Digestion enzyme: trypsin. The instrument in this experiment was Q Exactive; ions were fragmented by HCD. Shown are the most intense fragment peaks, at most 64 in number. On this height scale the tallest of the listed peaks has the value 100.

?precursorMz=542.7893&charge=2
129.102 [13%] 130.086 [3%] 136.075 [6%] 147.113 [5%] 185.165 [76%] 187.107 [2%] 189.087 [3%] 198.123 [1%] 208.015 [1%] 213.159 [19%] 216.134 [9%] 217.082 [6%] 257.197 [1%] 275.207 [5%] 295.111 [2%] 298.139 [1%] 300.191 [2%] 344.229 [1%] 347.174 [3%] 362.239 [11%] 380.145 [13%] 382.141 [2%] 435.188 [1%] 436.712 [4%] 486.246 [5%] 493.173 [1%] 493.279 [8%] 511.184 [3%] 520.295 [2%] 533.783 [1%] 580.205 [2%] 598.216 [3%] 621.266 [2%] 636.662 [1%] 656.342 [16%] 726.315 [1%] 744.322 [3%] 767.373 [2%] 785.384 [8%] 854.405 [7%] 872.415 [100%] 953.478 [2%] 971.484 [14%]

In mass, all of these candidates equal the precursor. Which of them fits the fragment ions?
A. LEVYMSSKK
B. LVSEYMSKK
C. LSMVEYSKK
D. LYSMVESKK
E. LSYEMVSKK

(B)

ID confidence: very high, 99%
Ion assignments: y1+ at 147.113; y2+ at 275.207; y3+ at 362.239; y4+ at 493.279; y5+ at 656.342; y6+ at 785.384; y7+ at 872.415; y7++ at 436.712; y8+ at 971.484; y8++ at 486.246; b2+ at 213.159; b3+ at 300.191; y1-H2O+ at 129.102; y1-NH3+ at 130.086; y2-H2O+ at 257.197; y3-H2O+ at 344.229; y6-H2O+ at 767.373; y7-H2O+ at 854.405; y8-H2O+ at 953.478; a2+ at 185.165; p-H2O++ at 533.783; int(VS) at 187.107; int(SE-CO) at 189.087; int(SK-H2O) at 198.123; int(SK) at 216.134; int(SE) at 217.082; int(YM) at 295.111; int(MSK) at 347.174; int(SEY) at 380.145; int(YMS) at 382.141; int(SEYM) at 511.184; Imm-Y at 136.075